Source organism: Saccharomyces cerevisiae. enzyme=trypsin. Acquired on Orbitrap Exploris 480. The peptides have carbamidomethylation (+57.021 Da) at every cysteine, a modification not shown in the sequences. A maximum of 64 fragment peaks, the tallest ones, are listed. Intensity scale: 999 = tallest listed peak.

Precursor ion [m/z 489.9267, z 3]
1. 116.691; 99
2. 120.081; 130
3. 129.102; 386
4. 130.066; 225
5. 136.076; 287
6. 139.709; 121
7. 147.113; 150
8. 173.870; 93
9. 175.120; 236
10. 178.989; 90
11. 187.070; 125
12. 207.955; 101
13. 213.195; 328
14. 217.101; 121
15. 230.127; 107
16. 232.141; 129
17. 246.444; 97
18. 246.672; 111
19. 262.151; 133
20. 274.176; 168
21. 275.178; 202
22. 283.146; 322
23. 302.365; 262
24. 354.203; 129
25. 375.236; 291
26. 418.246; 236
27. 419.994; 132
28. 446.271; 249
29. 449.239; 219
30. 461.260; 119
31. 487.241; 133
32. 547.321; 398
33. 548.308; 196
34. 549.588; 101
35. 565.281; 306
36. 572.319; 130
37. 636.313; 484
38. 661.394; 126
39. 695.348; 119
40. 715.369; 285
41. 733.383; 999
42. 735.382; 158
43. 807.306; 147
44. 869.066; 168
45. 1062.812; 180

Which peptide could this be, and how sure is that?
1. KAAFM[+15.9949]AVGETALSR, 0.99

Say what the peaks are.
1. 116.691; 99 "?"
2. 120.081; 130 "imm. F"
3. 129.102; 386 "?"
4. 130.066; 225 "?"
5. 136.076; 287 "?"
6. 139.709; 121 "?"
7. 147.113; 150 "?"
8. 173.870; 93 "?"
9. 175.120; 236 "y1"
10. 178.989; 90 "?"
11. 187.070; 125 "internal GE"
12. 207.955; 101 "?"
13. 213.195; 328 "?"
14. 217.101; 121 "?"
15. 230.127; 107 "?"
16. 232.141; 129 "?"
17. 246.444; 97 "?"
18. 246.672; 111 "?"
19. 262.151; 133 "y2"
20. 274.176; 168 "?"
21. 275.178; 202 "?"
22. 283.146; 322 "b5^2"
23. 302.365; 262 "?"
24. 354.203; 129 "?"
25. 375.236; 291 "y3"
26. 418.246; 236 "b4"
27. 419.994; 132 "?"
28. 446.271; 249 "y4"
29. 449.239; 219 "?"
30. 461.260; 119 "?"
31. 487.241; 133 "?"
32. 547.321; 398 "y5"
33. 548.308; 196 "?"
34. 549.588; 101 "?"
35. 565.281; 306 "b5"
36. 572.319; 130 "b6-CH4SO"
37. 636.313; 484 "b6"
38. 661.394; 126 "?"
39. 695.348; 119 "?"
40. 715.369; 285 "y7-H2O"
41. 733.383; 999 "y7"
42. 735.382; 158 "b7"
43. 807.306; 147 "?"
44. 869.066; 168 "?"
45. 1062.812; 180 "?"

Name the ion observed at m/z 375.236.
The ion y3 gives the peak at m/z 375.236; it corresponds to the last 3 residues (LSR), charge 1+.

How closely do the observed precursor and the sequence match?
The calculated m/z equals 489.9257; accordingly, the error equals +2.1 ppm.